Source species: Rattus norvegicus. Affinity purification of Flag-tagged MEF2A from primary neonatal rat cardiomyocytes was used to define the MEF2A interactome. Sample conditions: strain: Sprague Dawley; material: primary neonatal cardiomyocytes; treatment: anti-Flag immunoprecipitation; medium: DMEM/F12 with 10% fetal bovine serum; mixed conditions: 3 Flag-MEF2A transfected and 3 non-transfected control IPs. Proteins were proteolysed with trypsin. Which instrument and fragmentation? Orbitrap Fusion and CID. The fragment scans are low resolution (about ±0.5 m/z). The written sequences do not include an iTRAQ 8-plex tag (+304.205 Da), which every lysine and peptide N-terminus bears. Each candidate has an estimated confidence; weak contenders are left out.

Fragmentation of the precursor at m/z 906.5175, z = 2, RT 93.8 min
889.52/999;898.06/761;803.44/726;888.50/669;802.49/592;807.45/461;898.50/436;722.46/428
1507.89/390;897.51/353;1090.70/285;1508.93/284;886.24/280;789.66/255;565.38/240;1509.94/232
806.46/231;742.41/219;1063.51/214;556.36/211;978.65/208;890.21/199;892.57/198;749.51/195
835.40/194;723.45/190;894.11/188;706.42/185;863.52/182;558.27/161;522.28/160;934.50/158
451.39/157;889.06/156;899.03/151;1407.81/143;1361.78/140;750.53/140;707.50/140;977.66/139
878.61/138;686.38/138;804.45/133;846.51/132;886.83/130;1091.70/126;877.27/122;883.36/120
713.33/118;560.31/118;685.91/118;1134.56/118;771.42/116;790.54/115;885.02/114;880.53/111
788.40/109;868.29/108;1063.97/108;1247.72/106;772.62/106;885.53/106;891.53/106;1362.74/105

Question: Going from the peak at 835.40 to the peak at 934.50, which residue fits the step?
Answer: Gap 99.10: valine (V), residue mass 99.07.

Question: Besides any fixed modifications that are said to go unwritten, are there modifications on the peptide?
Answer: Modifications to report: none.

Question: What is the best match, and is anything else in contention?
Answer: TNSDIVEALNK (firm)

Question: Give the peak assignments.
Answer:
precursor-NH3++	898.50
b4	722.46
precursor-H2O++	897.51
y7	1090.70
y2	565.38
b7	1063.51
y4	749.51
b5	835.40
b4 isotope	723.45
b6	934.50
y1	451.39
b10	1361.78
y6	977.66
y5	878.61
y7 isotope	1091.70
b8	1134.56
b9	1247.72
b10 isotope	1362.74

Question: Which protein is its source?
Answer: Myocyte-specific enhancer factor 2A (Mef2a, Q2MJT0), residues 80 to 90 (other genes whose proteins hold it: 1).